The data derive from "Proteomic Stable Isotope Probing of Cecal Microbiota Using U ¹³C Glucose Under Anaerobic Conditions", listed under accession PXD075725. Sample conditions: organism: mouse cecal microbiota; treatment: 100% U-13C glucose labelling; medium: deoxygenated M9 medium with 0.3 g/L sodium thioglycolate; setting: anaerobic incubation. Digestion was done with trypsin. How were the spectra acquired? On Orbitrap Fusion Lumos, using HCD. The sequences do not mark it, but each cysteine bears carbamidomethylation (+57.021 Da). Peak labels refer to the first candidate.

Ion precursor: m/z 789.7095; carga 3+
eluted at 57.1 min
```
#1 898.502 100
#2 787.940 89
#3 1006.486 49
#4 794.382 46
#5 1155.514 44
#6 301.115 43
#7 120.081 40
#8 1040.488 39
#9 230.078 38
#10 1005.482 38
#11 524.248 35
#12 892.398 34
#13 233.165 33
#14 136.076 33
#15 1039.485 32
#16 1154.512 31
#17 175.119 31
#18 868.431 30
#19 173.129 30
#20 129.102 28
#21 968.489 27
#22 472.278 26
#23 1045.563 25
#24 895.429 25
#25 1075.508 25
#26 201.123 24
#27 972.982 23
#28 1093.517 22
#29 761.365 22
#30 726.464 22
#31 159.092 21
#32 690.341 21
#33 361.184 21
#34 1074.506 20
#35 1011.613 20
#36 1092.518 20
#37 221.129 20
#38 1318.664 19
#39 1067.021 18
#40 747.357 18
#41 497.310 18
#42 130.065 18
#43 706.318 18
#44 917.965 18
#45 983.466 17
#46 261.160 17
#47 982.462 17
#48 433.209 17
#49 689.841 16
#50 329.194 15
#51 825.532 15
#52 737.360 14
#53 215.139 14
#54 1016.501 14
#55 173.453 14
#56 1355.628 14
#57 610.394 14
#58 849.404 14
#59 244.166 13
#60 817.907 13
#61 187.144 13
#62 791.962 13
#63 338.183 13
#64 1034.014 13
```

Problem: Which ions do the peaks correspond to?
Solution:
301.12,b3
120.08,immonium F
230.08,b2
136.08,immonium Y
175.12,y1
868.43,y15++
968.49,y17++
761.37,y13++
747.36,y6
917.97,y16++
817.91,y14++
338.18,y2
1034.01,y18++

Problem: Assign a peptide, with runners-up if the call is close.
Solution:
1. NDAMTVTLSANNFLQGHNTYR - 99%
Probably co-isolated: LFGDTFPAGTLSGAPK [z=2] - y2 244.17, b2 261.16, b4 433.21, y10 898.50, y11 1045.56, y14 1318.66